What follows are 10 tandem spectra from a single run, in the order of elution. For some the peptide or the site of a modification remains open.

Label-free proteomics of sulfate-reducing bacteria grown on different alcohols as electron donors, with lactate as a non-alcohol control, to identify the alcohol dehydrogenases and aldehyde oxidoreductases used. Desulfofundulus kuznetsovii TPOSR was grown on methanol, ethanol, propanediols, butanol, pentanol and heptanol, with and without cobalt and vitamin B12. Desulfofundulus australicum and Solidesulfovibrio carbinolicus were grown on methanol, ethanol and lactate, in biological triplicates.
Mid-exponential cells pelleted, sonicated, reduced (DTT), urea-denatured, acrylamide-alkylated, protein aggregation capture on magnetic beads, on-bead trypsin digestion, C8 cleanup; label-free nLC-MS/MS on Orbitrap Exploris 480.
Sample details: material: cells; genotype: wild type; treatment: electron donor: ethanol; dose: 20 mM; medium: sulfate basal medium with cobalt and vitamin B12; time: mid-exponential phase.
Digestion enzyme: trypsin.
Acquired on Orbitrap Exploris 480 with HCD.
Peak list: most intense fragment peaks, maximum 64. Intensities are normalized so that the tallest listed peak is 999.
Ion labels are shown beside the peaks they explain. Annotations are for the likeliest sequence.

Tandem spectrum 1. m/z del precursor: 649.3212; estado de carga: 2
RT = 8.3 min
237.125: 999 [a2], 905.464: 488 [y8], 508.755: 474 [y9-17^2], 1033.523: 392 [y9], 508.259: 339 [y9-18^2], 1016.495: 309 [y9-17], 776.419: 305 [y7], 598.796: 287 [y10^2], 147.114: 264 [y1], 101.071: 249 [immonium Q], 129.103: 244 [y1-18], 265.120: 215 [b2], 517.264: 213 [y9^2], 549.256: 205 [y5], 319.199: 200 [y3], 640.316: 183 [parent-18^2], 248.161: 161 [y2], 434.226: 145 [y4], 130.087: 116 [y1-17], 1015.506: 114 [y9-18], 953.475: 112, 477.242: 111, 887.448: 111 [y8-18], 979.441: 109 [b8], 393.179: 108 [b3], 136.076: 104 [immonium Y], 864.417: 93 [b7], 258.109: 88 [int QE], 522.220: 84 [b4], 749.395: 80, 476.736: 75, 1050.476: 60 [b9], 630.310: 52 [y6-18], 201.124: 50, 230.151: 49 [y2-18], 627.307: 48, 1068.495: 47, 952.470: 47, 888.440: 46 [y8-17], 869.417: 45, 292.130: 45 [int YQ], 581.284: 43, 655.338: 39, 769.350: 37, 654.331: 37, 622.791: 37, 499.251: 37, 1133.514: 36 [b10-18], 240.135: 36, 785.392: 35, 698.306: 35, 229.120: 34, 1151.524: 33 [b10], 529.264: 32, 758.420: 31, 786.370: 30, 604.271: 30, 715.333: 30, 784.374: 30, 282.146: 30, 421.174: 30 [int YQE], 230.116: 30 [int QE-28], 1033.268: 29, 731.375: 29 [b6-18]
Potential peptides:
1) TYQEKVDDATK 99%
Modified residues: none
Elemental formula: C55H88N14O22
Matched intensity: 85%
Cleavages seen: 9 of 10
From protein: DNA-directed RNA polymerase subunit beta' (rpoC, A0A4P6HIE3)
Protein positions: 1040-1050
Neutral mass: 1296.628 Da
Order not fixed by the main ion series: K5-V6

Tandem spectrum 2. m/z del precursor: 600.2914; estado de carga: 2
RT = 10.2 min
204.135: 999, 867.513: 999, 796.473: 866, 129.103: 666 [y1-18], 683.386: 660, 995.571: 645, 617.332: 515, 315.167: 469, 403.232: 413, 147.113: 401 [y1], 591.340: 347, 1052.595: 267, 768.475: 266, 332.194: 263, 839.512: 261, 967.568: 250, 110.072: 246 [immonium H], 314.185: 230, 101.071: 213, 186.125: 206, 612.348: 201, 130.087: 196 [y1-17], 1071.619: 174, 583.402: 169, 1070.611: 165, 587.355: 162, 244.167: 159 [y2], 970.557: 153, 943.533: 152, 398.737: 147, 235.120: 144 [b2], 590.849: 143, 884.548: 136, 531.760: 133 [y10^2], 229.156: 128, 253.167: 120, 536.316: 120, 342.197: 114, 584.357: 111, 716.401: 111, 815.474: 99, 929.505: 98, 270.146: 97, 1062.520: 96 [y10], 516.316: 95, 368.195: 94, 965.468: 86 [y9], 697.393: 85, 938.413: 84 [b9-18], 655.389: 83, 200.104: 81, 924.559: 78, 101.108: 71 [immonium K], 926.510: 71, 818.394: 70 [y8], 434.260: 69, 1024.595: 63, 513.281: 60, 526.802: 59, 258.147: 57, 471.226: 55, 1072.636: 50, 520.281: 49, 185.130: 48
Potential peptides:
1) HPFDTTADAPK 90%
Modified residues: none
Elemental formula: C53H78N14O18
Matched intensity: 17%
Cleavages seen: 5 of 10
From protein: Alpha/beta hydrolase (C3Y92_19250, A0A4P6HUS7)
Protein positions: 200-210
Neutral mass: 1198.568 Da
Order not fixed by the main ion series: D4-A9
Probable co-eluting peptide: LRENVALAQGK (2+), giving 204.135 -> y2, 332.194 -> y3, 403.232 -> y4, 513.281 -> b4, 516.316 -> y5, 587.355 -> y6, 612.348 -> b5, 683.386 -> b6, 796.473 -> b7, 867.513 -> b8, 929.505 -> y9, 995.571 -> b9, 1052.595 -> b10

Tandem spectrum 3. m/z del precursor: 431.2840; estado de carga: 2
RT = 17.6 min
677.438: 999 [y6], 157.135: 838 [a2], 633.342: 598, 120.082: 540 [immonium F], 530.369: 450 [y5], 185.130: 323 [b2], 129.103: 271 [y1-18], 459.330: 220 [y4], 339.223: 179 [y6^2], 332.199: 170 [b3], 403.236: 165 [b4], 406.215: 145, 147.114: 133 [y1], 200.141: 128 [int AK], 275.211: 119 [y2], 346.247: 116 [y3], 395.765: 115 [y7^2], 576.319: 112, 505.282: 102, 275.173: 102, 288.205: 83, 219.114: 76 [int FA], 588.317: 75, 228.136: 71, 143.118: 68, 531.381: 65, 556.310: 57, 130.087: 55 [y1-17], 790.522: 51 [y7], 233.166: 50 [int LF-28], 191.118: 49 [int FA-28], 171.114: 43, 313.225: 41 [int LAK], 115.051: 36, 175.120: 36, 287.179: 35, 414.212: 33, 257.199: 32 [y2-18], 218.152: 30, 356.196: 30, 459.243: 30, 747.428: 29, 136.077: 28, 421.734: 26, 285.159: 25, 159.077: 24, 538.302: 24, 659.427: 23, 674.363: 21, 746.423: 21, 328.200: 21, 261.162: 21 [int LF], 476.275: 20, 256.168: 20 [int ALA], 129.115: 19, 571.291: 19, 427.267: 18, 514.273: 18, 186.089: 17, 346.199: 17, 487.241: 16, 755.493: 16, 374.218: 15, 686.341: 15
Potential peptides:
1) ALFALAKK 99%
Modified residues: none
Elemental formula: C42H72N10O9
Matched intensity: 70%
Cleavages seen: 7 of 7
From protein: ATP synthase subunit delta (atpH, A0A4V0YR96)
Protein positions: 13-20
Neutral mass: 860.553 Da
Order not fixed by the main ion series: none
Probable co-eluting peptide: GGLGAVMGAK (2+), giving 115.051 -> b2, 218.152 -> y2, 228.136 -> b3, 275.173 -> y3, 285.159 -> b4, 356.196 -> b5, 406.215 -> y4, 505.282 -> y5, 576.319 -> y6, 633.342 -> y7, 746.423 -> y8

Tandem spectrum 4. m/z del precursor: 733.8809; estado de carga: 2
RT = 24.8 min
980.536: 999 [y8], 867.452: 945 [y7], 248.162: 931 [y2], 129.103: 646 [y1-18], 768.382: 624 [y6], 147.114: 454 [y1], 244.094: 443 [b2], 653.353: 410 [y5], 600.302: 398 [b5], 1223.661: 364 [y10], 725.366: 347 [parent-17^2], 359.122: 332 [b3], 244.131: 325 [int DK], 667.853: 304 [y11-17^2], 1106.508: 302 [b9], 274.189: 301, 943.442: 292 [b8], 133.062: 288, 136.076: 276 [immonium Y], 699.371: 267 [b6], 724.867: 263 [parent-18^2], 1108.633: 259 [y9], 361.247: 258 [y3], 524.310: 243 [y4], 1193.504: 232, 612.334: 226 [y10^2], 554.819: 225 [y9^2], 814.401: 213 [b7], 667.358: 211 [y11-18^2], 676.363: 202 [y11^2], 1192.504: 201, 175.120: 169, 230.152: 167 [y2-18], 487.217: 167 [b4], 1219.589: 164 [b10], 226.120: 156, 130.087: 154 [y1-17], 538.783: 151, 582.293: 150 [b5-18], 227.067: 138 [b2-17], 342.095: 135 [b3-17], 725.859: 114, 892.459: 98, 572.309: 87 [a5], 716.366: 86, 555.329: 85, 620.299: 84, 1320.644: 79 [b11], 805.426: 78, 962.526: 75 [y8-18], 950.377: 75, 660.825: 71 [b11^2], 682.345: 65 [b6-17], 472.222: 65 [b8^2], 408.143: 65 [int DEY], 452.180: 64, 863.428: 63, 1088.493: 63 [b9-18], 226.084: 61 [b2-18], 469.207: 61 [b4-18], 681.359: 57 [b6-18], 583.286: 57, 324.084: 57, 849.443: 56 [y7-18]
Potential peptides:
1) DQDKLVDEYLTK 99%
Modified residues: none
Elemental formula: C64H103N15O24
Matched intensity: 84%
Cleavages seen: 11 of 11
From protein: ATP synthase subunit b (atpF, A0A4P6HP38)
Protein positions: 176-187
Neutral mass: 1465.747 Da
Order not fixed by the main ion series: none

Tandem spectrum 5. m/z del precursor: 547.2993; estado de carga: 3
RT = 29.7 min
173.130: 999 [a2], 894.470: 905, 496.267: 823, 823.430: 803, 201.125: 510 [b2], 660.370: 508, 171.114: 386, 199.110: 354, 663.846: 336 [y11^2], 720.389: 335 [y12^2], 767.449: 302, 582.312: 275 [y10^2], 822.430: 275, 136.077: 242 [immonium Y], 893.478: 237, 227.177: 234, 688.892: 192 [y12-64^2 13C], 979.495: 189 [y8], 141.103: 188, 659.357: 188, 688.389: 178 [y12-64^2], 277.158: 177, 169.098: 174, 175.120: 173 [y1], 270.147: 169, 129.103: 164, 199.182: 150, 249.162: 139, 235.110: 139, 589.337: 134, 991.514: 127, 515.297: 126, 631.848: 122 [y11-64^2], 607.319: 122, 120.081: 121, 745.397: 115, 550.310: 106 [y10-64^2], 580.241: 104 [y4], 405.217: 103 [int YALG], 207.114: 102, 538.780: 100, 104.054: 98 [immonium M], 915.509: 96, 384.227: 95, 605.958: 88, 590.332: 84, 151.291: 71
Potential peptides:
1) SLLYALGLTKEEM[Oxidation]R 90%
Modified residues: oxidation on M13
Elemental formula: C72H122N18O23S
Matched intensity: 34%
Cleavages seen: 6 of 13
From protein: Dihydroxy-acid dehydratase (ilvD, A0A4P6HF65)
Protein positions: 17-30
Neutral mass: 1638.876 Da
Order not fixed by the main ion series: S1-L2, A5-L6, G7-K10, E11-M13

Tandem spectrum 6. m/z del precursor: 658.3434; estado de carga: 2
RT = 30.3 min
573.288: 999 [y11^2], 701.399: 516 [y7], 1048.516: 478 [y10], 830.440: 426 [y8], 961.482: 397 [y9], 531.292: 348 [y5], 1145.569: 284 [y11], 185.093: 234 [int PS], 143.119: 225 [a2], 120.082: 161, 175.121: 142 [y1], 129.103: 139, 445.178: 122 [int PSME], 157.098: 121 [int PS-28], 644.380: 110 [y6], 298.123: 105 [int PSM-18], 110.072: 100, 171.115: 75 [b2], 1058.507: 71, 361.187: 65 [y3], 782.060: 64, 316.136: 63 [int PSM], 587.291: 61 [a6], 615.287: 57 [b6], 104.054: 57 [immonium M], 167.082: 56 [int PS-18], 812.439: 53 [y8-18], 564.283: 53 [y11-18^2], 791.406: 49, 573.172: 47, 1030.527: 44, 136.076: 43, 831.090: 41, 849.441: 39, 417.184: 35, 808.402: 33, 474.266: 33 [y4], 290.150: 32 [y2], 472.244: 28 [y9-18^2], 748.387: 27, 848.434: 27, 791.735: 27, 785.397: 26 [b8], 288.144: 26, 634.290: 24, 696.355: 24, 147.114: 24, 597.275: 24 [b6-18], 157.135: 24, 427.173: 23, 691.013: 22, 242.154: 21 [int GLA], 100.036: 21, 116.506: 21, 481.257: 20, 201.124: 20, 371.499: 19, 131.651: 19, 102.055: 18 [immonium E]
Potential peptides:
1) GLPSMEGLGLADR 99%
Modified residues: none
Elemental formula: C55H94N16O19S
Matched intensity: 81%
Cleavages seen: 11 of 12
From protein: Carbamoyl phosphate synthase small chain (carA, A0A4P6HKM2)
Protein positions: 146-158
Neutral mass: 1314.672 Da
Order not fixed by the main ion series: G1-L2

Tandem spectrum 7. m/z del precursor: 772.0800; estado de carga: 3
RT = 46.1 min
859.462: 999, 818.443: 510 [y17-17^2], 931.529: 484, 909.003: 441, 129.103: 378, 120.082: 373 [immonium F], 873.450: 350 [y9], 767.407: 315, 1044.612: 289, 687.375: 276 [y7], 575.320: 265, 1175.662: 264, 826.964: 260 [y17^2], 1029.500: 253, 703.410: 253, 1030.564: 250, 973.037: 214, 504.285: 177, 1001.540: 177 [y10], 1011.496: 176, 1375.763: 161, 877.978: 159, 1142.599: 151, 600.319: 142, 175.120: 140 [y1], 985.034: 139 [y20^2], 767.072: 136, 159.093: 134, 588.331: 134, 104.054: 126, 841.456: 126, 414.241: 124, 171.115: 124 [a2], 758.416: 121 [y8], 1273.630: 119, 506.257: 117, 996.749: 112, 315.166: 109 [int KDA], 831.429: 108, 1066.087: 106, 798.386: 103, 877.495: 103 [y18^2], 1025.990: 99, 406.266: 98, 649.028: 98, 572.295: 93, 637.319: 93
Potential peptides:
1) TPFSQTPAIEAAVKDAEAALAGR 90%
Modified residues: none
Elemental formula: C101H164N28O34
Matched intensity: 27%
Cleavages seen: 8 of 22
From protein: Phosphoglucosamine mutase (glmM, A0A4P6HRG0)
Protein positions: 386-408
Neutral mass: 2313.218 Da
Order not fixed by the main ion series: T1-F3, S4-Q5, P7-V13, E17-G22

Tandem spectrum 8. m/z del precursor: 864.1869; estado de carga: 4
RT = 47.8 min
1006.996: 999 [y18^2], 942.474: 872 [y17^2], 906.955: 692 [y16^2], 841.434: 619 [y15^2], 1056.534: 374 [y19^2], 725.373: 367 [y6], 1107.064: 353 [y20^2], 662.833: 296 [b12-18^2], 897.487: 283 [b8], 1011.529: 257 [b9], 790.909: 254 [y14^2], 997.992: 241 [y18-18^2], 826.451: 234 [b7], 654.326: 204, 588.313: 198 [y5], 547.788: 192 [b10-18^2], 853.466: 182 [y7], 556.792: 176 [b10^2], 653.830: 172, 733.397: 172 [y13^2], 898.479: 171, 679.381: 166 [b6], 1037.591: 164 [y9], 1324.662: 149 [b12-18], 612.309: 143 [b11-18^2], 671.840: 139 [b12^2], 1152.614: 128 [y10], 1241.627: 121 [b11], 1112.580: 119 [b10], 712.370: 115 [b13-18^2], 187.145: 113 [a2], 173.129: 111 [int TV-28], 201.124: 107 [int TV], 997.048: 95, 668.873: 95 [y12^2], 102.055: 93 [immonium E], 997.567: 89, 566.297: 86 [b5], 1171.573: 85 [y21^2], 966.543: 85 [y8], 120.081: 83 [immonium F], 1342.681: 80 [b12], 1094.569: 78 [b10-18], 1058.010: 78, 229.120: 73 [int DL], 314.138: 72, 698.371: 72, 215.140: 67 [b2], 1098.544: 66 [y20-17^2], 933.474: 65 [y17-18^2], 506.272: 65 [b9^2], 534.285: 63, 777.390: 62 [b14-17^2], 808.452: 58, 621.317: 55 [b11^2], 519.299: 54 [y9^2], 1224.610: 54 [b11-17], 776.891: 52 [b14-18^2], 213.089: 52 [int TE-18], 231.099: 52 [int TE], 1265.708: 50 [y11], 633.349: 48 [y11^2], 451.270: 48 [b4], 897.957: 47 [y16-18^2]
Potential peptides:
1) TIVHDLFANTETVEAMTDEALDALKHGEVQR 99%
Modified residues: none
Elemental formula: C148H237N41O52S
Matched intensity: 90%
Cleavages seen: 24 of 30
From protein: YfdX protein (C3Y92_06060, A0A4P6HNT1)
Protein positions: 113-143
Neutral mass: 3452.718 Da
Order not fixed by the main ion series: T1-I2, V3-H4, G27-R31

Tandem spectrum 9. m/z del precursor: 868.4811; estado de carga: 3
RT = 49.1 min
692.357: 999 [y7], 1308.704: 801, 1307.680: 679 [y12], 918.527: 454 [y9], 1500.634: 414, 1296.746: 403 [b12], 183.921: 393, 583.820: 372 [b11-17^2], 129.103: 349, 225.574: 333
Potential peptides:
1) AM[Oxidation]IRVPLLDGTLPYEILGQFGAGR 60%
Neutral mass: 2602.421 Da

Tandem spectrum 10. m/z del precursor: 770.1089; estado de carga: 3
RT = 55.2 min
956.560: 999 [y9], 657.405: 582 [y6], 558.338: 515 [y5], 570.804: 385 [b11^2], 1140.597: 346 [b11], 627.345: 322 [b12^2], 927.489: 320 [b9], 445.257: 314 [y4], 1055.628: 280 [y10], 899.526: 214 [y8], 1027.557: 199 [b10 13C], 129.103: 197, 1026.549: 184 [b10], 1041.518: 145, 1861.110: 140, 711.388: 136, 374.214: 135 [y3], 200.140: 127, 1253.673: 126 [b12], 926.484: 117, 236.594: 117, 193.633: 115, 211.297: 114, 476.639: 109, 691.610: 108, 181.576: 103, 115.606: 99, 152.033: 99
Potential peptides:
1) VDAGKLDDLVNLVGELVIAQAR 90%
Modified residues: none
Elemental formula: C101H174N28O33
Matched intensity: 74%
Cleavages seen: 10 of 21
From protein: Chemotaxis protein CheA (C3Y92_01645, A0A4V0YQE4)
Protein positions: 339-360
Neutral mass: 2307.305 Da
Order not fixed by the main ion series: V1-L9, E15-L16, Q20-R22